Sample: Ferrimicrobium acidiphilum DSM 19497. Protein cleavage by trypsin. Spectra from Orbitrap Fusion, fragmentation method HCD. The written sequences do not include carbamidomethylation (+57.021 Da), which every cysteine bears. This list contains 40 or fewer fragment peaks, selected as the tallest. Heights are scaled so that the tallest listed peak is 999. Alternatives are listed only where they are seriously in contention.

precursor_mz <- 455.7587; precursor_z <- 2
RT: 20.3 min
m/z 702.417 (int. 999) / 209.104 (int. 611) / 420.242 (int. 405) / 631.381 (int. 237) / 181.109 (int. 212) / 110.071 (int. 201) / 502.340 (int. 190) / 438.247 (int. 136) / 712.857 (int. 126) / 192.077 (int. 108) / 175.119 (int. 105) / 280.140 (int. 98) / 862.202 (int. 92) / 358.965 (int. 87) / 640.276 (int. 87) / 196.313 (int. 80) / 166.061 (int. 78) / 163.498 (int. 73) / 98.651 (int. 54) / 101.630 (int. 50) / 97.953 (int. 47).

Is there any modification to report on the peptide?
Nope.

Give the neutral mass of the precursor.
By the relation M = (m/z − 1.00728) × 2, M is 909.503 Da.

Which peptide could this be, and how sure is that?
AHAEITLR - near certain

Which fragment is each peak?
702.417 [y6], 209.104 [b2], 420.242 [y7++], 631.381 [y5], 181.109 [a2], 110.071 [imm. H], 502.340 [y4], 175.119 [y1], 280.140 [b3]

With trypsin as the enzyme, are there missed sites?
No missed sites.

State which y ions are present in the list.
y1, y4, y5, y6 and y7.

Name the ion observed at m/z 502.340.
m/z: 502.340 | Ion: y4 | Description: the last 4 residues (ITLR), charge 1+

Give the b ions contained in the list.
b2 and b3.